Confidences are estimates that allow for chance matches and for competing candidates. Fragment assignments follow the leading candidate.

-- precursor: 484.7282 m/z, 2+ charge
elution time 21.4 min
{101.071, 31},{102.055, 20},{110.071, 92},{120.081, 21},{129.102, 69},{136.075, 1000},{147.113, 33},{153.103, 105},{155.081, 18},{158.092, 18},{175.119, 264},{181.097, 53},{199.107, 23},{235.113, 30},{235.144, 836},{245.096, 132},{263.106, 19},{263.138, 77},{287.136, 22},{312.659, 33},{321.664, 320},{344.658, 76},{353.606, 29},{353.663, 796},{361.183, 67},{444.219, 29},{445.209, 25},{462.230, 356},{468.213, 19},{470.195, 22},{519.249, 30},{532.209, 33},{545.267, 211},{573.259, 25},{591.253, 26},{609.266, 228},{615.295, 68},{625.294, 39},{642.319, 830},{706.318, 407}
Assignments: 175.119 -> y1 | 361.183 -> y3 | 462.230 -> y4 | 609.266 -> y5 | 706.318 -> y6 | 353.663 -> y6^2 | 263.138 -> b2 | 158.092 -> y1-NH3 | 444.219 -> y4-H2O | 445.209 -> y4-NH3 | 545.267 -> y5-CH4SO | 591.253 -> y5-H2O | 642.319 -> y6-CH4SO | 321.664 -> y6-CH4SO^2 | 344.658 -> y6-H2O^2 | 235.144 -> a2 | 245.096 -> int(PM[Oxidation]) | 532.209 -> int(PM[Oxidation]TAD) | 136.075 -> imm. Y
Rank 1: YVPM[Oxidation]TADR
Probability: 0.99
Close rivals: nothing close
Modified residues: oxidation on M4; Intensity explained: 88%; Backbone bonds with an ion: 5 of 7; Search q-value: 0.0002; Protein match: Phosphomethylpyrimidine synthase (thiC, Q1LS28); Protein's organism: Cupriavidus metallidurans; Residues the ladder does not order: Y1-V2, A6-D7

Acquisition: This one is from Cupriavidus metallidurans CH34. Recorded for this sample: medium: Tris-buffered mineral salt medium with sodium gluconate. The proteins had been digested by trypsin. Recorded with HCD fragmentation (instrument: Orbitrap Exploris 480).